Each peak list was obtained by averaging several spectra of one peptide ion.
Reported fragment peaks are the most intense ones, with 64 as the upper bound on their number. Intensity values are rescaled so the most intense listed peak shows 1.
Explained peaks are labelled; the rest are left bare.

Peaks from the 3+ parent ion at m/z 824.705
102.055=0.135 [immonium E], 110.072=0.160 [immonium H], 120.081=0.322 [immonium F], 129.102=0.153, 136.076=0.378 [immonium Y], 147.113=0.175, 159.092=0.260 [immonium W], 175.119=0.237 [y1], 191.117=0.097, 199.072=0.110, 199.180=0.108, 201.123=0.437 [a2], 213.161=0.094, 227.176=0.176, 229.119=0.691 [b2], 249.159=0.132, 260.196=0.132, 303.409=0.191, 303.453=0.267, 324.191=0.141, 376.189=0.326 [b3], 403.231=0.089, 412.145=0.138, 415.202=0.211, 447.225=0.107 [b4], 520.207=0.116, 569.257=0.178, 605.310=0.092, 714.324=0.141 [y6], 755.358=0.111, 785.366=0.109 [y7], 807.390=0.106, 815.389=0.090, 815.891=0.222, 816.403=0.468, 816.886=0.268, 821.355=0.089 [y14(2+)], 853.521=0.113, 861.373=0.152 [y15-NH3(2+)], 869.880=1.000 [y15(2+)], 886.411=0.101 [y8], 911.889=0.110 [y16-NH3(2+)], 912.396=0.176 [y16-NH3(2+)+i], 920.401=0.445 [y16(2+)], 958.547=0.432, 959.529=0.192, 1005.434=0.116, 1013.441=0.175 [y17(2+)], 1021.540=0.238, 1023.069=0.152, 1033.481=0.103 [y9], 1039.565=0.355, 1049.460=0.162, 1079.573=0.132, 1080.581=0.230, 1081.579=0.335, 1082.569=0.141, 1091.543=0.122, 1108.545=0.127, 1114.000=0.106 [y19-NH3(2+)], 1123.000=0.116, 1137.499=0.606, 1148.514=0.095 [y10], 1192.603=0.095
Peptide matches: {"VEFAWTPNQNHDFTAGYGFDR": "very strong, 99%"}
PTMs: none
Elemental formula: C113H150N30O34
Protein match: Colicin I receptor (cirA, P17315)
Species: Escherichia coli
Residues the ladder does not order: V1-E2, N8-H11, G16-D20

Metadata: Sample origin: Escherichia coli. Spectra were acquired by HCD fragmentation.